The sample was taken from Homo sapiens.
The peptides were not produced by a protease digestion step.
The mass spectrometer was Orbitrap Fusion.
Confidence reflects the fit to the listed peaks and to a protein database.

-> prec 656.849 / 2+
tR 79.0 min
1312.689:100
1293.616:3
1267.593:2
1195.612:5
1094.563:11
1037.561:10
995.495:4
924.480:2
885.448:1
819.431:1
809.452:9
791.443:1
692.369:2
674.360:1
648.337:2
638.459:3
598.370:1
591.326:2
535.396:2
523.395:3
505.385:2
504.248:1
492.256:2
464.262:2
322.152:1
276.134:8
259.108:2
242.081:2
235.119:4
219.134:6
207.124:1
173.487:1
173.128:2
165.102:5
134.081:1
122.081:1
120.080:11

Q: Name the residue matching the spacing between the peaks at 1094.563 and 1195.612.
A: gap=101.049; residue=threonine (T); residue mass=101.048

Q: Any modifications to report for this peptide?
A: No, nothing to report.

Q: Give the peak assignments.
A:
219.134: y2
809.452: y8
924.480: y9
1037.561: y10
276.134: b2
504.248: b4
995.495: b9
1094.563: b10
1195.612: b11
791.443: y8-H2O
259.108: b2-NH3
648.337: precursor-NH3 2+
1312.689: precursor
322.152: internal PHS
492.256: internal PHSGL
591.326: internal PHSGLV
120.080: F immonium

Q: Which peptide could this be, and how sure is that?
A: FQIDPHSGLVTV
Probability correct: 99%

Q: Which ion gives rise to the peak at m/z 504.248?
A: m/z 504.248 represents b4, namely the first 4 residues (FQID), charge 1+.

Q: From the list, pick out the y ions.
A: y2, y8, y9 and y10.

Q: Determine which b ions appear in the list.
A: b2, b4, b9, b10 and b11.

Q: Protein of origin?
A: Protocadherin-19 (PCDH19, Q8TAB3), residues 289 to 300.